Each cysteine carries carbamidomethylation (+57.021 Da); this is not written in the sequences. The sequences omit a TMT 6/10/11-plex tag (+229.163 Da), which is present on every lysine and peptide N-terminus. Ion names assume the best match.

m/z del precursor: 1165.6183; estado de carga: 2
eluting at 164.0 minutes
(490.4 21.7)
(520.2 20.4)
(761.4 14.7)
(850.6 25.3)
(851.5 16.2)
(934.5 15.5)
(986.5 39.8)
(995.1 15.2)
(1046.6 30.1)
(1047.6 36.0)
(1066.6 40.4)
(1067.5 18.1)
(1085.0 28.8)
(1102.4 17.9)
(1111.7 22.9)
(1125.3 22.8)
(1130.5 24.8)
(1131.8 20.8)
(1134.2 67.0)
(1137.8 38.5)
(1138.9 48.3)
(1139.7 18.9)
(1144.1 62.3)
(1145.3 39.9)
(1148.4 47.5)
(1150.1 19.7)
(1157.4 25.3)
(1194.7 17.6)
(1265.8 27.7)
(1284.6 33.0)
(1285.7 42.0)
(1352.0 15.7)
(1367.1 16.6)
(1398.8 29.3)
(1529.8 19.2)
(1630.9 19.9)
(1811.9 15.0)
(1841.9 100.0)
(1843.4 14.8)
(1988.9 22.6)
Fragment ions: 520.2 [y3 +GSK]; 850.6 [y6 +ACV]; 1066.6 [y8 +SE]; 1137.8 [y9 +A]; 1284.6 [y10 +F]; 490.4 [b2 +LF]; 1046.6 [b7]; 1352.0 [b10 +FAS]; 761.4 [y5-H2O]; 851.5 [y6 isotope]; 1067.5 [y8 isotope]
Leading candidate: LFPNTMLFASEACVGSK
How sure: 0.90
PTMs: only the fixed ones
Calculated mass: 2329.2216 Da
Matched intensity: 23%
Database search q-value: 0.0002
Source protein: Lysosomal acid glucosylceramidase (Gba1, P17439)
Position in protein: 348-364
Measured neutral mass: 2329.222 Da
Order taken from the database: L1-F2, P3-L7, A12-V14, G15-K17

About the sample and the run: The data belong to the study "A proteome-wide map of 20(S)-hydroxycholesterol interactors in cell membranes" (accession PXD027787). In terms of species, the sample is from Mus musculus. Sample conditions: strain: NIH3T3; material: cell lysate; extract: biotinylated 20(S)-hydroxycholesterol probe pulldown; method: TMT6plex labelling, real-time search. Proteolytic enzyme: trypsin. Note that fragmentation was by CID. Fragments were measured at unit resolution, so match them within 0.5 m/z.